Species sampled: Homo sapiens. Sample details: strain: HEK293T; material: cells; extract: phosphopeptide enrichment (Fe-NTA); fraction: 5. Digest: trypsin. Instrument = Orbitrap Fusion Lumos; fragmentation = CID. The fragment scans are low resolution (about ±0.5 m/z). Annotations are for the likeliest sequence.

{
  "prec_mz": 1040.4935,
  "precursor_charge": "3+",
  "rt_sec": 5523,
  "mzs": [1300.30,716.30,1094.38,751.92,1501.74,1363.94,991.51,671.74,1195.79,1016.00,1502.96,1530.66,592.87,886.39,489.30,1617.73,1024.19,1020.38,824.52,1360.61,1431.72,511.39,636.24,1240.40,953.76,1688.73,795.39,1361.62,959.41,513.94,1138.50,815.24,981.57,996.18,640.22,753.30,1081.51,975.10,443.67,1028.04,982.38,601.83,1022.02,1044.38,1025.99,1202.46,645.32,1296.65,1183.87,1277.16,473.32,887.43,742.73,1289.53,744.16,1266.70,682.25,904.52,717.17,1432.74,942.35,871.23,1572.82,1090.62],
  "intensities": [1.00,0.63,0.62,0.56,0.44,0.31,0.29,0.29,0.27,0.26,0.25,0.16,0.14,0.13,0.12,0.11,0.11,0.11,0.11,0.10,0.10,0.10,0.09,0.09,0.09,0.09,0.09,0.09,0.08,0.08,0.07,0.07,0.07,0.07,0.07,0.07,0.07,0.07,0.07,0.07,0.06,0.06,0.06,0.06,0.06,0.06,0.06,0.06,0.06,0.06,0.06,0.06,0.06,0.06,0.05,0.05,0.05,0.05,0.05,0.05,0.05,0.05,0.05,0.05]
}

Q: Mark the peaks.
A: 511.39 y4 | 640.22 y5 | 753.30 y6 | 824.52 y7 | 1081.51 y10 | 1138.50 y11 | 1195.79 y12 | 1266.70 y13 | 1363.94 y14 | 1530.66 y15 | 1617.73 y16 | 1688.73 y17 | 959.41 y20^2+ | 489.30 b3 | 886.39 b8 | 1044.38 b10 | 1202.46 b12 | 1289.53 b13 | 1360.61 b14 | 1431.72 b15 | 751.92 b16^2+ | 795.39 b17^2+ | 991.51 b21^2+ | 1020.38 b22^2+ | 1240.40 b27^2+ | 716.30 b15^2+ or a6 | 953.76 y8 or b20-H2O^2+ | 887.43 b8 isotope

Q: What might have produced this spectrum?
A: [TMT6plex]-STAPSAAASASASAAASS[Phospho]PAGGGAEALELLEH
Confidence: firm, 98%

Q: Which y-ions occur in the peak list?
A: y4, y5, y6, y7, y10, y11, y12, y13, y14, y15, y16, y17 and y20.

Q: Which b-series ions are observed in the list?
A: b3, b8, b10, b12, b13, b14, b15, b16, b17, b21, b22 and b27.